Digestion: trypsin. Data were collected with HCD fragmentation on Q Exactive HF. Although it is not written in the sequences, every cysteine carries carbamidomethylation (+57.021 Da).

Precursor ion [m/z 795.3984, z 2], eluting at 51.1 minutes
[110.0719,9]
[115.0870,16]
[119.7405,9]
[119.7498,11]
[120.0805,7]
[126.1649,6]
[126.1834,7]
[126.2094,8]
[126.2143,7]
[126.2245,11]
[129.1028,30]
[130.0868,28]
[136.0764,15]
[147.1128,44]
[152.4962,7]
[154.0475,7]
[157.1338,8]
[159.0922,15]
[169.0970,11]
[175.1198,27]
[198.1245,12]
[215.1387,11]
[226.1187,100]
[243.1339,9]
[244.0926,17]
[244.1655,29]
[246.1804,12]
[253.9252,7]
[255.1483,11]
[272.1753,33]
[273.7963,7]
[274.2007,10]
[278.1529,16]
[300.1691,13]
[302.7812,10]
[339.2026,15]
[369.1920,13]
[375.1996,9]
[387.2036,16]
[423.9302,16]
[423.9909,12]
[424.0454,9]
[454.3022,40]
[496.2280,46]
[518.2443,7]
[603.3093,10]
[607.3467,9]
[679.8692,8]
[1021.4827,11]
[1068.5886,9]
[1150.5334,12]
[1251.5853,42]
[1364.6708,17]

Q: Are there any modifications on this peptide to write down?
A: No modifications to list.

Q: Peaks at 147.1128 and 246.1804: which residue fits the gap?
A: It works out to 99.0676, which fits valine (V) (residue mass 99.0684).

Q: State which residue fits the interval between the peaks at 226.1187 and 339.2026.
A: The interval measures 113.0839 and matches leucine or isoleucine (L/I), residue mass 113.0841.

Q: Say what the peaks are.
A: y1 147.1128, y2 246.1804, y5 607.3467, y10 1150.5334, y11 1251.5853, y12 1364.6708, b2 226.1187, b3 339.2026, y1-H2O 129.1028, y1-NH3 130.0868, a2 198.1245, F immonium 120.0805

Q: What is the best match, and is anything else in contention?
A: {"PQITENGQDFDVVK": "99%"}

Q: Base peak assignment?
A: m/z 226.1187: b2, the first 2 residues (PQ), charge 1+.

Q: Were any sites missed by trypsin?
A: There are none.

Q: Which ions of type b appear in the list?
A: b2 and b3.

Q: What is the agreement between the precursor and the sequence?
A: Expected m/z 795.3939; deviation +5.6 ppm.